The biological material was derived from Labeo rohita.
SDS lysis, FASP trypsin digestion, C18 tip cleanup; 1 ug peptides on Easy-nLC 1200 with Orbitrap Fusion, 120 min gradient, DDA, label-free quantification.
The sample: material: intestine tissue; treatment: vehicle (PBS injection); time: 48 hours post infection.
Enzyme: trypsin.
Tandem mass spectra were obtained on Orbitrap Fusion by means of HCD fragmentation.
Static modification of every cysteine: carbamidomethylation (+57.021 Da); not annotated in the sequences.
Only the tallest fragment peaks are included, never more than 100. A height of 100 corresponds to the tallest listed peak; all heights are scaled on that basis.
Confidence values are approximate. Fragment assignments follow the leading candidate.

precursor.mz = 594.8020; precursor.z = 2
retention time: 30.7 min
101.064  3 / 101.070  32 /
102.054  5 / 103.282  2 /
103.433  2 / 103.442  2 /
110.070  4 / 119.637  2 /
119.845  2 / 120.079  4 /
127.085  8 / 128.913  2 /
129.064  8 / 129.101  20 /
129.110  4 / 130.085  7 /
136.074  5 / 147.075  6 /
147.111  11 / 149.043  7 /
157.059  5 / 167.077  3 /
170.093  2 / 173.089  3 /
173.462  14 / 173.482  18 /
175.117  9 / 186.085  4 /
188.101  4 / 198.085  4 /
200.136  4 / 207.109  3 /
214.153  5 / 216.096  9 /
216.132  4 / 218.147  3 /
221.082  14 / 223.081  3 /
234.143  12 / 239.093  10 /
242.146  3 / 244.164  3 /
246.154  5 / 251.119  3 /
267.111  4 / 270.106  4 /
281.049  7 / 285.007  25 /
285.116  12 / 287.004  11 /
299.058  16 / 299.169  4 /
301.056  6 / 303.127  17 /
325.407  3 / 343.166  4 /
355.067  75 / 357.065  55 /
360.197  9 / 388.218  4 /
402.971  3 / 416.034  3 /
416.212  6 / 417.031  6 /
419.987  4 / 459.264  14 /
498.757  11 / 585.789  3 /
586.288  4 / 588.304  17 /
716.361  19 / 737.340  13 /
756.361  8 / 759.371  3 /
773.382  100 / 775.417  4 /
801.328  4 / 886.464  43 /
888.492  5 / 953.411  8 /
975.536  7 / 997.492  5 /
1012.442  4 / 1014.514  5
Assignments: 175.117: y1 | 246.154: y2 | 360.197: y3 | 459.264: y4 | 588.304: y5 | 716.361: y6 | 773.382: y7 | 886.464: y8 | 1014.514: y9 | 303.127: b3 | 416.212: b4 | 343.166: y3-NH3 | 756.361: y7-NH3 | 997.492: y9-NH3 | 498.757: y9-H2O^2 | 157.059: b2-H2O | 285.116: b3-H2O | 147.075: a2 | 388.218: a4 | 585.789: parent-H2O^2 | 586.288: parent-NH3^2 | 299.169: internal QLG | 101.070: Q immonium | 102.054: E immonium
Ranked matches:
1) SSQLGQEVNAR: secure, 99%
Precursor mass error: -0.0 ppm
Bonds covered: 9 of 10
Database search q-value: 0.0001
Precursor neutral mass: 1187.589 Da